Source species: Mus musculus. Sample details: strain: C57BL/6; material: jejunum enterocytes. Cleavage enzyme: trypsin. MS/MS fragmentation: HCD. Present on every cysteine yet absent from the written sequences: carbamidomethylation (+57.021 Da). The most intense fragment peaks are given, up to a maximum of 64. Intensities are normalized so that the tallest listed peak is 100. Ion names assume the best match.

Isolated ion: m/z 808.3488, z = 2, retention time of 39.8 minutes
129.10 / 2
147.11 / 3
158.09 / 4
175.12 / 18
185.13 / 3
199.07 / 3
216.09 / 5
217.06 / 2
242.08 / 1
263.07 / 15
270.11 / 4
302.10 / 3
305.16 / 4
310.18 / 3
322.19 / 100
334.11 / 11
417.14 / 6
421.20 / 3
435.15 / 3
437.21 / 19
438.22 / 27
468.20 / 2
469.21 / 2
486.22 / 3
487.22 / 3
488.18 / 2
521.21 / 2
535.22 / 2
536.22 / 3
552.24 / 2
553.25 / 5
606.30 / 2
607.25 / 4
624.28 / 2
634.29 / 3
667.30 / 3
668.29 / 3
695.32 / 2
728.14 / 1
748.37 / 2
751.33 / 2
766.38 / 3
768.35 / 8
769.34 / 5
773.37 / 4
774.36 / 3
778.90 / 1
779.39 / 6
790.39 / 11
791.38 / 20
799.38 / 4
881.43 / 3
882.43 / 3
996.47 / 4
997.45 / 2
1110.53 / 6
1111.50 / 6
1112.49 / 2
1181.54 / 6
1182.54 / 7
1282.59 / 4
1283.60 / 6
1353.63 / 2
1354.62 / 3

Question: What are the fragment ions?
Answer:
263.07	b2
334.11	b3
768.35	y6
1182.54	y10 M+1
1181.54	y10
1283.60	y11 M+1
417.14	b4-H2O
1282.59	y11
270.11	b3-CH4SO
996.47	y8
199.07	b2-CH4SO
310.18	y2
882.43	y7 M+1
881.43	y7
667.30	y5
435.15	b4
1354.62	y12 M+1
147.11	y1
1353.63	y12
129.10	y1-H2O
751.33	y6-NH3
488.18	b5-H2O

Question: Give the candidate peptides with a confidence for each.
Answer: M[Oxidation]DATANDITNDQYK (confidence 0.99)

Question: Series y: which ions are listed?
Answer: y1, y2, y5, y6, y7, y8, y10, y11 and y12.

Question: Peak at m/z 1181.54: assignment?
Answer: Assignment for m/z 1181.54: y10, i.e. the last 10 residues (ANDITNDQYK), charge 1+.

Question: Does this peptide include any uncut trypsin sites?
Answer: No.